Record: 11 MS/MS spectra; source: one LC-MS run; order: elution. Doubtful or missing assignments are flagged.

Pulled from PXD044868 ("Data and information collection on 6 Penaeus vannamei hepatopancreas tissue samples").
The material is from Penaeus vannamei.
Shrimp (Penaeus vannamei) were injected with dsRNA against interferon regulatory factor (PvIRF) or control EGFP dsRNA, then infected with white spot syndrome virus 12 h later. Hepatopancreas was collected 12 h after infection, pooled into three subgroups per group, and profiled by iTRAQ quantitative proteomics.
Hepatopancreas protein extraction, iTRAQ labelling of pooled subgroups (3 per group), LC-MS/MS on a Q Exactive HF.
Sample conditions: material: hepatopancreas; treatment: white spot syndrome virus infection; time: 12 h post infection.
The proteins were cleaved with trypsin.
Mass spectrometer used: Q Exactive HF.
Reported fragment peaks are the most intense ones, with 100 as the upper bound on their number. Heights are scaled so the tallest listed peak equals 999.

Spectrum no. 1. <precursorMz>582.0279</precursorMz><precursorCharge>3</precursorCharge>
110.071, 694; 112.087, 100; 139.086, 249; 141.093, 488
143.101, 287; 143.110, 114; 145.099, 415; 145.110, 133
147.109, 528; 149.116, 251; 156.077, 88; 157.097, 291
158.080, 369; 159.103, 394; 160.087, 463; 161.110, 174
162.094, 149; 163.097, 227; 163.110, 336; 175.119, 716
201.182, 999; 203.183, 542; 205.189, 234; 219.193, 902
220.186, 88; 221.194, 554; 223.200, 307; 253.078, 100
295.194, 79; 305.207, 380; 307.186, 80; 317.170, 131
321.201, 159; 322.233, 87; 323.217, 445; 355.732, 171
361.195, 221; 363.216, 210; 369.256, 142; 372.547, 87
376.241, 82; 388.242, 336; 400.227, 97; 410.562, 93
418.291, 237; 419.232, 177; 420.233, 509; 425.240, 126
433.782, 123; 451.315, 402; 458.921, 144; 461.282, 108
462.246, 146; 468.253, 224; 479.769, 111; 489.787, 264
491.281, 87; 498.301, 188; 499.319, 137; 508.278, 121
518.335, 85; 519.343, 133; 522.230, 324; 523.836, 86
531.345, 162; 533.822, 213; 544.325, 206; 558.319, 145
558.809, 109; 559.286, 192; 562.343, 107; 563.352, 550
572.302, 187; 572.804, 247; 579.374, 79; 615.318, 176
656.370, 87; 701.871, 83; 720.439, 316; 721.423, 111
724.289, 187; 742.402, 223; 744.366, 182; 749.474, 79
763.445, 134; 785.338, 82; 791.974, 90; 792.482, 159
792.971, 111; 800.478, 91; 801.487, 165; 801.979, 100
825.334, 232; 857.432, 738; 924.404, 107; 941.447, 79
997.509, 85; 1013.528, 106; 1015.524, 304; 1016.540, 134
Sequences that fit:
- (itraq8)-K(itraq8)EEAVQK(itraq8) (prob. 70%)
Peak annotations:
451.32 → y1
489.79 → b3-NH3++
533.82 → b4++
498.30 → b3++
369.26 → b1++
433.78 → b2++
562.34 → y2-NH3
579.37 → y2
749.47 → y4

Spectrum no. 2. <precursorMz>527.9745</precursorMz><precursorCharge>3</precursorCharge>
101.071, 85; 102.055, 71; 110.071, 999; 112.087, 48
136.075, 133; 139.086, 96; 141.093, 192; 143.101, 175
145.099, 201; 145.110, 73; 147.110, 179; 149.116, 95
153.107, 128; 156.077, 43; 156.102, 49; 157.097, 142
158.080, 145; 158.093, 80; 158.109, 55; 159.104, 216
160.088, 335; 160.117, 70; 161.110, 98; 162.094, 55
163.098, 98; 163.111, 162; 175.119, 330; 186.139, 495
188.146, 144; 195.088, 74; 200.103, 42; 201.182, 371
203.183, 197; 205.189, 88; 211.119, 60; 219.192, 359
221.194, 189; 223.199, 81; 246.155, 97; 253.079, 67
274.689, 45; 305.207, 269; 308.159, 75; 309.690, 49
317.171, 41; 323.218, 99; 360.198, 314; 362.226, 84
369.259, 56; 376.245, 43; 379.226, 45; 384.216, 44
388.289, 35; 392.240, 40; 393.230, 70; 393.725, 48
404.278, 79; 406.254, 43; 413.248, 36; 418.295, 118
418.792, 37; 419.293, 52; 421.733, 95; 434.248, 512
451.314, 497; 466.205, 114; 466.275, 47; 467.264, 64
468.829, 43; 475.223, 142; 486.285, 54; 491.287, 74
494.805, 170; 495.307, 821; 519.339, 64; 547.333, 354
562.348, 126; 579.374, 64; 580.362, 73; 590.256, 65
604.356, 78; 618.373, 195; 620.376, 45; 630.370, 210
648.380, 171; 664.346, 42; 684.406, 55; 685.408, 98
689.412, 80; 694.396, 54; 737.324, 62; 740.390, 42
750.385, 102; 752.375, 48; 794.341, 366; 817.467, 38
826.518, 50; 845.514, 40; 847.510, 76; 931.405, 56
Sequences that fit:
- (itraq8)-LEAAQADQK(itraq8) (prob. 90%)
Mass error: +2.1 ppm
Peak annotations:
451.31 → y1
547.33 → b2
618.37 → b3
562.35 → y2-NH3
418.30 → b1
101.07 → imm Q
689.41 → b4
102.06 → imm E
579.37 → y2
519.34 → a2
694.40 → y3
817.47 → b5

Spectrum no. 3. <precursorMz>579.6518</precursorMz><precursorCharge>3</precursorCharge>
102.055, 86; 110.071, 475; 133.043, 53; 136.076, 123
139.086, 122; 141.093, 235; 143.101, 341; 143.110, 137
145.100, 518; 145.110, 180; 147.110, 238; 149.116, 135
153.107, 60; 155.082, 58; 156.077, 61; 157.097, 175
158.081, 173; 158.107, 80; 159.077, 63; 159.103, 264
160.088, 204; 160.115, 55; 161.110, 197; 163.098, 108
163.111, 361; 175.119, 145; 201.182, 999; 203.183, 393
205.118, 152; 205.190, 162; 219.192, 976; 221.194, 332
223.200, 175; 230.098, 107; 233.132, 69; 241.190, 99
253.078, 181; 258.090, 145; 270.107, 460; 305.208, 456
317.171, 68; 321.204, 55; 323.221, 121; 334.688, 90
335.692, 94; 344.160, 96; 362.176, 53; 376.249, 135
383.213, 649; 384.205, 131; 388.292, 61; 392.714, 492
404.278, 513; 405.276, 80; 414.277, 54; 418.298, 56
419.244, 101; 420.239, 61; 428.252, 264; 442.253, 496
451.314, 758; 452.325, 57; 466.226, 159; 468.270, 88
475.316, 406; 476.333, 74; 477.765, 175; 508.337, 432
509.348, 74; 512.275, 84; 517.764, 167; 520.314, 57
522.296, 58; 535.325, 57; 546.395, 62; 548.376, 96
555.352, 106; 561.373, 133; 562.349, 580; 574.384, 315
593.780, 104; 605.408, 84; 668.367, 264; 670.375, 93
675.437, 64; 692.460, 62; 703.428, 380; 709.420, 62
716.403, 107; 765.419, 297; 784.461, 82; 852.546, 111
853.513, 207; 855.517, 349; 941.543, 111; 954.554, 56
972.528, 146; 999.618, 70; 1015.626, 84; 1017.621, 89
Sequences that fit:
- (itraq8)-VAVEPGDPC(cam)GK(itraq8) (prob. 98%)
Mass error: -3.0 ppm
Peak annotations:
451.31 → y1
383.21 → y4++
404.28 → b1
270.11 → internal-PGD
508.34 → y2
475.32 → b2
703.43 → b4
574.38 → b3
765.42 → y4
668.37 → y3
517.76 → y7++
972.53 → b7
334.69 → y3++
102.06 → imm E
546.40 → a3
133.04 → imm C(cam)

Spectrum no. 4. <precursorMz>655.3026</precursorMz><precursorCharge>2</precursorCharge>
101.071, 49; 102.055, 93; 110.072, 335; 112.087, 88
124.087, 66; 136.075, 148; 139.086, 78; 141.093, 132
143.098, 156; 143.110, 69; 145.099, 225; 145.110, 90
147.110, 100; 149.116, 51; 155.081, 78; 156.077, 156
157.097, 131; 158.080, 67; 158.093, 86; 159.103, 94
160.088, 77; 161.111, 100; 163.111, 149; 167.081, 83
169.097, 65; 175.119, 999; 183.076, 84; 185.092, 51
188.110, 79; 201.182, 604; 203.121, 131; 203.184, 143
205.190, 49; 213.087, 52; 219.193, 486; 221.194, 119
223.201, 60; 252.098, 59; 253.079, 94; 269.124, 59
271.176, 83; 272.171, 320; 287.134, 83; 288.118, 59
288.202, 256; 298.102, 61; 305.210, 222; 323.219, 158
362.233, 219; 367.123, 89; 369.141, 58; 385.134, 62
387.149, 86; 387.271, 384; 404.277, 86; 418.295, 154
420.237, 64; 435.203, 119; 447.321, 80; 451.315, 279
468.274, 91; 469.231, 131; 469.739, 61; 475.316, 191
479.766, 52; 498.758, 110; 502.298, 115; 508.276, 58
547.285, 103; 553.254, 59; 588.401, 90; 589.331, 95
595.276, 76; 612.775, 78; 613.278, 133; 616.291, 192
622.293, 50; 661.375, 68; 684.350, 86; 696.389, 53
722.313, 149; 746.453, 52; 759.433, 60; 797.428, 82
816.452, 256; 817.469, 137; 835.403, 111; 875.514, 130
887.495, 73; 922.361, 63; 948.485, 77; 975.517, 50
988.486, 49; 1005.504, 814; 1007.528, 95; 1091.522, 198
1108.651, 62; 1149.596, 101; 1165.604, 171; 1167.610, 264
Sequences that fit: no reliable match

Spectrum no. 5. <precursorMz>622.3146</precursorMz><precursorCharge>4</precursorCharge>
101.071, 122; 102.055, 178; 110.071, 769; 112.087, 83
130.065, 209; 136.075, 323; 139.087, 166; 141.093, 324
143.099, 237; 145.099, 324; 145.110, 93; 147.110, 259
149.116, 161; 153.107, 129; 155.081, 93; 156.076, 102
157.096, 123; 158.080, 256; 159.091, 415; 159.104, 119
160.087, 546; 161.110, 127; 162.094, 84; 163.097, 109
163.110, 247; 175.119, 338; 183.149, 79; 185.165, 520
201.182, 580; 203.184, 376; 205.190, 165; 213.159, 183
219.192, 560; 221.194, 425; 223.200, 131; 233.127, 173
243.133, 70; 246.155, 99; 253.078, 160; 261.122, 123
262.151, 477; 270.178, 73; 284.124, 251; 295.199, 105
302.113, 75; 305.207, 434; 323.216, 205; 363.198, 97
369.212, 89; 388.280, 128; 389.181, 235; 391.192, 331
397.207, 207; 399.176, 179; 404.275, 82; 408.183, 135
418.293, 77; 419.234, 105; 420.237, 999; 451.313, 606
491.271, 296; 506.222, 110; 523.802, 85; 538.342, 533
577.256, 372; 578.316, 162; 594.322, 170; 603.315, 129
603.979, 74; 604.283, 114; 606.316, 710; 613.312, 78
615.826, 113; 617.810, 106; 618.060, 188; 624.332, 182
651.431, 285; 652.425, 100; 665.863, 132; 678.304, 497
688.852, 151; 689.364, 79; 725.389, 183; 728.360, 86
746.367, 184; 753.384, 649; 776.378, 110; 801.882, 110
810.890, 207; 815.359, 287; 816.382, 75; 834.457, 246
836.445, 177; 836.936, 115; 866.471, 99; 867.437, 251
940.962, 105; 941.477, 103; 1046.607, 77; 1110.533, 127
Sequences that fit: no reliable match

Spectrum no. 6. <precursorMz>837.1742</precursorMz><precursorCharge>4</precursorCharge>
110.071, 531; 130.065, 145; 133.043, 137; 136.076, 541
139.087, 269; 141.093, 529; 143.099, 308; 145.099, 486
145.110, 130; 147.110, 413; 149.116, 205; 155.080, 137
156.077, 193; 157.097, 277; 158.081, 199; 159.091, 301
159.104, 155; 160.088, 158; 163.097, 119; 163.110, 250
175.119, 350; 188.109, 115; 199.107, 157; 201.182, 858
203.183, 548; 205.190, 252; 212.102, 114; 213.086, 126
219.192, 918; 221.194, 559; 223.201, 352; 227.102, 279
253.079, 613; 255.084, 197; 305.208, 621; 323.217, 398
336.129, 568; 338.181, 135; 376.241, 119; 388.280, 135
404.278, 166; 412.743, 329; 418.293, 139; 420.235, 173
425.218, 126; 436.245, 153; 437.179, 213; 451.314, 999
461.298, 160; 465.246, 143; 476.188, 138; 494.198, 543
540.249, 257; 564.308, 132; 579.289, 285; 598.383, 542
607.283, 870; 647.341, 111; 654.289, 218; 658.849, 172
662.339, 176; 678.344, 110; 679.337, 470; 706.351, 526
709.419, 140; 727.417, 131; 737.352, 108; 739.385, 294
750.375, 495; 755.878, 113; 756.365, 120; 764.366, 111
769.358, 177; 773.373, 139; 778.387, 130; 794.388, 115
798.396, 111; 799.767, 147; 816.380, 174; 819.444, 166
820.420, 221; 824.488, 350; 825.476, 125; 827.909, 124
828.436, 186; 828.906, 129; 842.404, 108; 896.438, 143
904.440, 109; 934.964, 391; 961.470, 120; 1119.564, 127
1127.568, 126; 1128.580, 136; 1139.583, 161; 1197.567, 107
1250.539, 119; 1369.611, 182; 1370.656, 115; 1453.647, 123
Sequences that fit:
- (itraq8)-C(cam)VDAPGC(cam)GEWK(itraq8)PPMVDNPEFK(itraq8) (prob. 99%)
Mass error: -2.5 ppm
Peak annotations:
451.31 → y1
598.38 → y2
750.38 → b4
679.34 → b3
934.96 → b11++
824.49 → y4
412.74 → y4++
159.09 → imm W
739.39 → y10++
465.25 → b1
709.42 → y3-H2O
133.04 → imm C(cam)
564.31 → b2
727.42 → y3
1250.54 → b9
904.44 → b6

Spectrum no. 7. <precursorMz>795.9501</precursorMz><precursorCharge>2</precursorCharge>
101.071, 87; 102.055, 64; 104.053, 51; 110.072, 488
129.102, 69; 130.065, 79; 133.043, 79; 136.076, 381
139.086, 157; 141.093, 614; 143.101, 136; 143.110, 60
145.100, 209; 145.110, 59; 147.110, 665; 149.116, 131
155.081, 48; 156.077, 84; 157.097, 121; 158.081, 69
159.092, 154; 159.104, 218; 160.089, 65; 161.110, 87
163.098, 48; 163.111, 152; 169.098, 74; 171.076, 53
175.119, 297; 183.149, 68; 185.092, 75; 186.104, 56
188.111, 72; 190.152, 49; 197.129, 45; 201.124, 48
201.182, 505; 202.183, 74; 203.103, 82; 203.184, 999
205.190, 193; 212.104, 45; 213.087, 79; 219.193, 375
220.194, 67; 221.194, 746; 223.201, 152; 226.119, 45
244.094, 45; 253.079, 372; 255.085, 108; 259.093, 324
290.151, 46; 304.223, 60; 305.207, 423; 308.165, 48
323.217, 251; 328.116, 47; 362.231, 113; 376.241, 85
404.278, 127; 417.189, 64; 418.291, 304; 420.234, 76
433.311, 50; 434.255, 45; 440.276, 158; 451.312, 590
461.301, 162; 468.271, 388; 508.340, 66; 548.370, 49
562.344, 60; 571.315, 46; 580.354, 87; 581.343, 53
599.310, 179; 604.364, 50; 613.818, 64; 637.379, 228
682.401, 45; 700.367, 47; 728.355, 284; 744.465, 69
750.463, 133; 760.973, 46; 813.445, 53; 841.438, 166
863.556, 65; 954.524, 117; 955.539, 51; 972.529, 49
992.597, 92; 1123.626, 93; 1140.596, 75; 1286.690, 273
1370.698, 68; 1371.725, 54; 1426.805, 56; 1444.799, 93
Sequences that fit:
- (ac)-ATLEDRILGEK(itraq8) (prob. 50%)
Peak annotations:
451.31 → y1
728.36 → b6
637.38 → y3
841.44 → b7
750.46 → y4
954.52 → b8
580.35 → y2
1140.60 → b10
863.56 → y5
102.06 → imm E
562.34 → y2-H2O
813.45 → a7

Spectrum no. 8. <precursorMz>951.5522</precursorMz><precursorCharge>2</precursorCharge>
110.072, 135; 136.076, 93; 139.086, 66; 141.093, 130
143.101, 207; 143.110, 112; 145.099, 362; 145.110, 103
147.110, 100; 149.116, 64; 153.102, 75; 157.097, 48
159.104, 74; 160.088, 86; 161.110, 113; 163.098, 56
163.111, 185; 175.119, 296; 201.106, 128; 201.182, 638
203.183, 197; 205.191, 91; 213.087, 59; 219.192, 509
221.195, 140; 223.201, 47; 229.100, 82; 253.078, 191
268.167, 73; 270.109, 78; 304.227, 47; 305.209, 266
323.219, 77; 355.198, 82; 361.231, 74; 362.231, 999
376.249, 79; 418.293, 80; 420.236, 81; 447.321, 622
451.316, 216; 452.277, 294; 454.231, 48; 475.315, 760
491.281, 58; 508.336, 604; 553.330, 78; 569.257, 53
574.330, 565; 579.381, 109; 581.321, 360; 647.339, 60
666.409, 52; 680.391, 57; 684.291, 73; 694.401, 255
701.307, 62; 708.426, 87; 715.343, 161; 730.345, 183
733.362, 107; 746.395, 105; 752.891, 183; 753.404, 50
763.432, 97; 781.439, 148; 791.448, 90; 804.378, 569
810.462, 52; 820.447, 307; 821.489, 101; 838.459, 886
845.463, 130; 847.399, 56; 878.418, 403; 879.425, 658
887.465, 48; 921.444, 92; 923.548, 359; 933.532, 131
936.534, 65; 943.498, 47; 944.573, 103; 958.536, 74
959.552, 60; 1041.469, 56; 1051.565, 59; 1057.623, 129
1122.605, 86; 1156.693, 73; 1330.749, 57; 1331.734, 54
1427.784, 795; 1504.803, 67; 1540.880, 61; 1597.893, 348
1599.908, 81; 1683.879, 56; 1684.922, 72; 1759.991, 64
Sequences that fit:
- (itraq8)-GLPSSVVIVGDATQVR (prob. 65%)
Peak annotations:
362.23 → b1
1427.78 → y14
475.32 → b2
447.32 → a2
574.33 → y5
175.12 → y1
845.46 → y8
944.57 → b7
958.54 → y9
1540.88 → y15
1330.75 → y13

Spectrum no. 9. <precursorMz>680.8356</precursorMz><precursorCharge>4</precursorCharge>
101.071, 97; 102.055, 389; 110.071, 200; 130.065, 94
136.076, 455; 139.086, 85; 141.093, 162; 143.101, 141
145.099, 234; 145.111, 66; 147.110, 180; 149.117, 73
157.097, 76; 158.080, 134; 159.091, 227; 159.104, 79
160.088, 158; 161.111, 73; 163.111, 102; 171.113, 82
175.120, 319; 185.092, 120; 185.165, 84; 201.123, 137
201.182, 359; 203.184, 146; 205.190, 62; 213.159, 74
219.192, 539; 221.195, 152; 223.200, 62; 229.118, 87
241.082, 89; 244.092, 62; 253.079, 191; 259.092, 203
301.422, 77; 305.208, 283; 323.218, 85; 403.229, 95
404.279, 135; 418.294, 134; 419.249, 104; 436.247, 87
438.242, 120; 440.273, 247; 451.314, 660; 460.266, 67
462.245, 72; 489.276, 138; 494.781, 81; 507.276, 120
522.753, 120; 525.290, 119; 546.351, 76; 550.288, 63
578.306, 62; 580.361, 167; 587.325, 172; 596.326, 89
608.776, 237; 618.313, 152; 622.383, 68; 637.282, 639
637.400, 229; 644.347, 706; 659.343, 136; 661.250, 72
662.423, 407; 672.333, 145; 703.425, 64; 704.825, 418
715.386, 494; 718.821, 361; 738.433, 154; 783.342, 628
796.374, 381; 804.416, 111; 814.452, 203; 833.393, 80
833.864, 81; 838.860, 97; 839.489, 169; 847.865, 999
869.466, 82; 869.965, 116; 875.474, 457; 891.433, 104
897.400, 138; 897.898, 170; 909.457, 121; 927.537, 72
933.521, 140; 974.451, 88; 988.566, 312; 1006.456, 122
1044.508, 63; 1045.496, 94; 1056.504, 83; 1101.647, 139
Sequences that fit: unassigned
Part of the spectrum fits: (itraq8)-NFDDIQDSWESVQR (3+), giving y1 175.12, y4 489.28, b4 796.37, y7 891.43, b5 909.46, y8 1006.46

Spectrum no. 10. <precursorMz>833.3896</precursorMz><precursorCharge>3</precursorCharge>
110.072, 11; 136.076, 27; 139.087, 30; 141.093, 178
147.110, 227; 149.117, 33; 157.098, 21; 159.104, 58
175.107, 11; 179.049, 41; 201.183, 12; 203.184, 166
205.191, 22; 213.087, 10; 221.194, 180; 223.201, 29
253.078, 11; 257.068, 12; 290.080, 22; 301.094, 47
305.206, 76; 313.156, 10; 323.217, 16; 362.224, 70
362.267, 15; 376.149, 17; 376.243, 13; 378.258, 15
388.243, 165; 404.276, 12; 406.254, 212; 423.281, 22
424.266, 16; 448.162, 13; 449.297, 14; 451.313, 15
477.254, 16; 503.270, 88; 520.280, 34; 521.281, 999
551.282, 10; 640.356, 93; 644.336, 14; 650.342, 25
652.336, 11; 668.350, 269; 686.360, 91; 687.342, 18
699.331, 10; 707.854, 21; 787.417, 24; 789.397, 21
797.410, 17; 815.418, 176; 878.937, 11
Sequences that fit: unidentified

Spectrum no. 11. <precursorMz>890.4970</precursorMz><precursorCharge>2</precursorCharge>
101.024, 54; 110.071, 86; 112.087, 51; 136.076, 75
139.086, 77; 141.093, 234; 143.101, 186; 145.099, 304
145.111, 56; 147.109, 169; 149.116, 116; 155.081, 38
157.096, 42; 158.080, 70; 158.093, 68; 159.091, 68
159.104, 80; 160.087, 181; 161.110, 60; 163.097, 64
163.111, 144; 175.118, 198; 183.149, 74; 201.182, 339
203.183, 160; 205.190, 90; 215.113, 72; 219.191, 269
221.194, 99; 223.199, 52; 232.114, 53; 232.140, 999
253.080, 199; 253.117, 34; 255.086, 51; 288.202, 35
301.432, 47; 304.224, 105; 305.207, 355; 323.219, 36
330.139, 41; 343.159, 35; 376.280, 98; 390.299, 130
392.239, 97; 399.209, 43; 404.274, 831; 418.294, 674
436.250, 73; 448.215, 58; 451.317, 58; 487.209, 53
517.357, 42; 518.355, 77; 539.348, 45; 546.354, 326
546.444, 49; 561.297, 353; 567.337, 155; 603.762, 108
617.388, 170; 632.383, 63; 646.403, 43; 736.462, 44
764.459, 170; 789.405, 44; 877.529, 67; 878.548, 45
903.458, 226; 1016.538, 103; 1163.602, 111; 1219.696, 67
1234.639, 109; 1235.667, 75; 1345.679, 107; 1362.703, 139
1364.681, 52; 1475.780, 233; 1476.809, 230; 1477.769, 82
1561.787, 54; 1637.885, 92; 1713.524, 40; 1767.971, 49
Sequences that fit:
- (itraq8)-LQAFIGGLDITDGR (prob. 99%)
Mass error: -2.2 ppm
Peak annotations:
232.14 → y2
418.29 → b1
561.30 → y5
546.35 → b2
903.46 → y9
175.12 → y1
617.39 → b3
764.46 → b4
1362.70 → y13
390.30 → a1
1163.60 → y11
1234.64 → y12
1345.68 → y13-NH3
1016.54 → y10
518.36 → a2
215.11 → y2-NH3
158.09 → y1-NH3
1219.70 → b9
448.22 → y4
112.09 → imm R-NH3
736.46 → a4
789.41 → y7
330.14 → y3-NH3
343.16 → internal-GGLD